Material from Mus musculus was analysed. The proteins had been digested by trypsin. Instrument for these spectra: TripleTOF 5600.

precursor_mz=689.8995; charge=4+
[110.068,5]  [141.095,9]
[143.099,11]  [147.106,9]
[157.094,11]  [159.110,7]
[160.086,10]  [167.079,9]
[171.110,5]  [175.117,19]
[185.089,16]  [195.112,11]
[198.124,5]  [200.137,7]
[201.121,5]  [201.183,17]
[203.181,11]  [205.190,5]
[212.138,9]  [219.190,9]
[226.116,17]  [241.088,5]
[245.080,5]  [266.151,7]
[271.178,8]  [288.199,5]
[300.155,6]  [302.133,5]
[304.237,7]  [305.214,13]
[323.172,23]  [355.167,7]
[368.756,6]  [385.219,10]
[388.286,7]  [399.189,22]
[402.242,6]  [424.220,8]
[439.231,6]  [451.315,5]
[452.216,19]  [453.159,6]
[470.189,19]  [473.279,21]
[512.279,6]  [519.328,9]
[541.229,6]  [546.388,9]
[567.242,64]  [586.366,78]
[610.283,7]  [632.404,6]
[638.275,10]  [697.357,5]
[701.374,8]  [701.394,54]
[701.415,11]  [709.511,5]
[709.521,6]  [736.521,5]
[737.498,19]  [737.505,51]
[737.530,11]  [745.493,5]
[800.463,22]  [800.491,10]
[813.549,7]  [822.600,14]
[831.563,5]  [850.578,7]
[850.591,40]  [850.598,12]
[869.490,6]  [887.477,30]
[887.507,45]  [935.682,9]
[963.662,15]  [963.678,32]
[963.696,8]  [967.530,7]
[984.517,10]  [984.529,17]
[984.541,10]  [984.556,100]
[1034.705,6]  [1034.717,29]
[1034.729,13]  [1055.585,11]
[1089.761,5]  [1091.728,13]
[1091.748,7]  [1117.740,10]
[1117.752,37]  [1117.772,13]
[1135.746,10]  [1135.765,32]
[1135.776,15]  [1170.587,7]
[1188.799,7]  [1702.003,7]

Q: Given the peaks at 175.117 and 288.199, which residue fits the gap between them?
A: The observed gap, 113.082, agrees with the residue mass of leucine or isoleucine (L/I), 113.084.

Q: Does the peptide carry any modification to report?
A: Yes. The peptide carries the following: an iTRAQ 8-plex tag on the N-terminus and an iTRAQ 8-plex tag on K1.

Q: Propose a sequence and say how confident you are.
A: [iTRAQ8plex]-K[iTRAQ8plex]ILATPPQEDAPSVDIANIR, probability 0.99

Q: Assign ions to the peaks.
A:
- 175.117: y(1)
- 288.199: y(2)
- 402.242: y(3)
- 473.279: y(4)
- 586.366: y(5)
- 701.394: y(6)
- 800.463: y(7)
- 887.507: y(8)
- 984.541: y(9)
- 1055.585: y(10)
- 737.505: b(1)
- 850.598: b(2)
- 963.678: b(3)
- 1034.717: b(4)
- 1135.765: b(5)
- 1702.003: b(10)
- 271.178: y(2)-NH3
- 385.219: y(3)-NH3
- 869.490: y(8)-H2O
- 967.530: y(9)-NH3
- 1117.752: b(5)-H2O
- 709.521: a(1)
- 822.600: a(2)
- 935.682: a(3)
- 300.155: int(DIA)
- 302.133: int(SVD)
- 323.172: int(PPQ)
- 399.189: int(PSVD)
- 424.220: int(TPPQ)
- 452.216: int(PPQE)
- 470.189: int(PQED)
- 541.229: int(PQEDA)
- 567.242: int(PPQED)
- 638.275: int(PPQEDA)
- 305.214: cleaved tag